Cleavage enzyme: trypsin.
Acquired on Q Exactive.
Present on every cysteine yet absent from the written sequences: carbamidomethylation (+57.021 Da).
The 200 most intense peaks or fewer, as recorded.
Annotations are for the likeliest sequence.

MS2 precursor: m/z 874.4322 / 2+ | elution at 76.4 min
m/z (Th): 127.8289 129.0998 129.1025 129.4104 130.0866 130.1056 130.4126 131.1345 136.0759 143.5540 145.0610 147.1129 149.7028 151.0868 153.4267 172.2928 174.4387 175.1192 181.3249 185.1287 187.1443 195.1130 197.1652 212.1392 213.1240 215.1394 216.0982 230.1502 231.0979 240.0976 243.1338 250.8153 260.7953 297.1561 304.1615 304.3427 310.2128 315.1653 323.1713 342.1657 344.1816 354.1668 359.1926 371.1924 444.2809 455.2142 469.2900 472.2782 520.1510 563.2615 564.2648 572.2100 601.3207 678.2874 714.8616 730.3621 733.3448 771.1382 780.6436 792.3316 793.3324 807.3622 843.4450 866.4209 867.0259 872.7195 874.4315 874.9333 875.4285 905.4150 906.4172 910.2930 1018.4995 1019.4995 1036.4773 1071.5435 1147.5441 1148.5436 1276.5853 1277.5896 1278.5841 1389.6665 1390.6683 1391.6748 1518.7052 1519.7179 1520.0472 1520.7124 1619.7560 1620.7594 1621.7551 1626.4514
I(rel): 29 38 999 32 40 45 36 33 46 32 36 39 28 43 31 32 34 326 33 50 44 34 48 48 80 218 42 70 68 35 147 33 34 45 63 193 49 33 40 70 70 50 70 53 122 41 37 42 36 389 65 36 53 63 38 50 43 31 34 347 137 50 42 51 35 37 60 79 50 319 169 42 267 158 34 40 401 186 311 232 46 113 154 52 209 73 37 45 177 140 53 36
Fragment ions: 175.1192 = y1 +R, 304.1615 = y2 +E, 563.2615 = y4 +QM, 678.2874 = y5 +D, 792.3316 = y6 +N, 905.4150 = y7 +L, 1018.4995 = y8 +L, 1147.5441 = y9 +E, 1276.5853 = y10 +E, 1389.6665 = y11 +L, 1518.7052 = y12 +E, 1619.7560 = y13 +T, 230.1502 = b2 +KT, 359.1926 = b3 +E, 472.2782 = b4 +L, 601.3207 = b5 +E, 730.3621 = b6 +E, 843.4450 = b7 +L, 212.1392 = b2-H2O, 213.1240 = b2-NH3, 342.1657 = b3-NH3, 444.2809 = a4, 874.4315 = precursor++, 215.1394 = int EL-CO, 231.0979 = int TE, 243.1338 = int EL, 344.1816 = int TEL, 564.2648 = y4 M+1, 793.3324 = y6 M+1, 874.9333 = precursor++ M+1, 875.4285 = precursor++ M+2, 906.4172 = y7 M+1, 1019.4995 = y8 M+1, 1148.5436 = y9 M+1, 1277.5896 = y10 M+1, 1278.5841 = y10 M+2, 1390.6683 = y11 M+1, 1391.6748 = y11 M+2, 1519.7179 = y12 M+1, 1520.7124 = y12 M+2, 1620.7594 = y13 M+1, 1621.7551 = y13 M+2
Peptide call: KTELEELLNDQMER [secure, 99%]
Modified residues: none | Theoretical neutral mass: 1746.8458 Da | Precursor error: +2.3 ppm | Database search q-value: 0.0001 | Neutral mass: 1746.850 Da | Order taken from the database: Q11-M12